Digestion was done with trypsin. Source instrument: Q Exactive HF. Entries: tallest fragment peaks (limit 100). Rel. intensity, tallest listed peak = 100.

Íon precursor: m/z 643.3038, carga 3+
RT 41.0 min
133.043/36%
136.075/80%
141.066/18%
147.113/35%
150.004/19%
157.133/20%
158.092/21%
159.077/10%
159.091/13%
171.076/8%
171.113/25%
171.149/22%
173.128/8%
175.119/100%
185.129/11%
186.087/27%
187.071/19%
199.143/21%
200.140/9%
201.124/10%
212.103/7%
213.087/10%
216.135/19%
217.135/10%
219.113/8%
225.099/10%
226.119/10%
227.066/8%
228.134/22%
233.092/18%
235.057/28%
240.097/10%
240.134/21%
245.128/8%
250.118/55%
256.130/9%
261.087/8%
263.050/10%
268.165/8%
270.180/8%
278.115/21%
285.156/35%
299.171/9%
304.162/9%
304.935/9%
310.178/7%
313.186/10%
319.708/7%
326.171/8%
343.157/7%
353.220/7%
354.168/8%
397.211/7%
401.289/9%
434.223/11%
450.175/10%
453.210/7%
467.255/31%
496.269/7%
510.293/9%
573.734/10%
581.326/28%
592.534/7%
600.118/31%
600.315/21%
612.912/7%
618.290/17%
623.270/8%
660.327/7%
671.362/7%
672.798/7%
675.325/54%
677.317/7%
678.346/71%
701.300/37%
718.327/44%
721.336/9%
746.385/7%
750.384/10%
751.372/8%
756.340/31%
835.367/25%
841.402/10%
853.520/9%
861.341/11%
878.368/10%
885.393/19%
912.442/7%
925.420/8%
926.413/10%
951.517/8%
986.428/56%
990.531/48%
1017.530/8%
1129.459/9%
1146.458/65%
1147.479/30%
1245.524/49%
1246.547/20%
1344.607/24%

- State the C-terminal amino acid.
  Arginine (R).

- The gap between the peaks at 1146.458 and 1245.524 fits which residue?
  The observed gap, 99.066, agrees with the residue mass of valine (V), 99.068.

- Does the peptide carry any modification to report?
  Yes. Mods: carbamidomethylation on C9.

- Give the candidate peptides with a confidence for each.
  ADINAVVVC(+57.02)TENNSHER
Confidence: 99%

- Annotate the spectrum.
  175.119: y1, 304.162: y2, 756.340: y6, 986.428: y8, 1146.458: y9, 573.734: y9^2, 1245.524: y10, 623.270: y10^2, 1344.607: y11, 672.798: y11^2, 187.071: b2, 158.092: y1-17, 159.077: a2, 270.180: AVV internal, 285.156: NAV internal, 299.171: INA internal, 133.043: C(cam) immonium

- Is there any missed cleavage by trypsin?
  Missed cleavages: none.

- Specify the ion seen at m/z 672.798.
  The signal at m/z 672.798 corresponds to y11^2, namely the last 11 residues (VVCTENNSHER), charge 2+.

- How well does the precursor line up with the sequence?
  The calculated m/z comes out at 643.3024, for an error of +2.2 ppm.